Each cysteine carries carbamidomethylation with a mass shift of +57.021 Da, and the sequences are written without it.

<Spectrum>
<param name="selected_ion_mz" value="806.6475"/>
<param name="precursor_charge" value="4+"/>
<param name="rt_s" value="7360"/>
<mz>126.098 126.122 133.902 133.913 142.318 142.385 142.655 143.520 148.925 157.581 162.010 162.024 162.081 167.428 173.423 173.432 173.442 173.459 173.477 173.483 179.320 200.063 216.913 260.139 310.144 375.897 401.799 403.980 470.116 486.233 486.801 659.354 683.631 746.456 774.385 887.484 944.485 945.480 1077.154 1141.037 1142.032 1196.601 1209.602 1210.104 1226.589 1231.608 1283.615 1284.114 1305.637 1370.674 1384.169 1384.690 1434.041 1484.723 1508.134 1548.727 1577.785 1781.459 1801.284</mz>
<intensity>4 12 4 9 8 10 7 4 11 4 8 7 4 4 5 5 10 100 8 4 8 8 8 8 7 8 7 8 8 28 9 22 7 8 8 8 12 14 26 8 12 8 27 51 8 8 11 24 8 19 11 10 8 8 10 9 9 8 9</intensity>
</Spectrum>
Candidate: VPMNTVDLGQPIEEWRDLQGGEKEEPEK 60%
Precursor neutral mass: 3222.561 Da
Fragment matches:
z4	486.23
z22^2+ isotope	1284.11
c6	659.35
c9 isotope	945.48
c9	944.49
z22^2+	1283.62
c7	774.39
z19^2+	1141.04
c23^2+	1305.64
z2	260.14

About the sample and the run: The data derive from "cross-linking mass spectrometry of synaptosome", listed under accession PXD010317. Organism(s): Mus musculus. Experimental condition: run type: fraction series; strain: C57BL/6; material: cerebellum; extract: synaptosome fraction; treatment: DSSO cross-linking; fraction: SCX fraction 19. Digestion was done with trypsin. Spectra from LTQ Orbitrap Elite, fragmentation method ETD.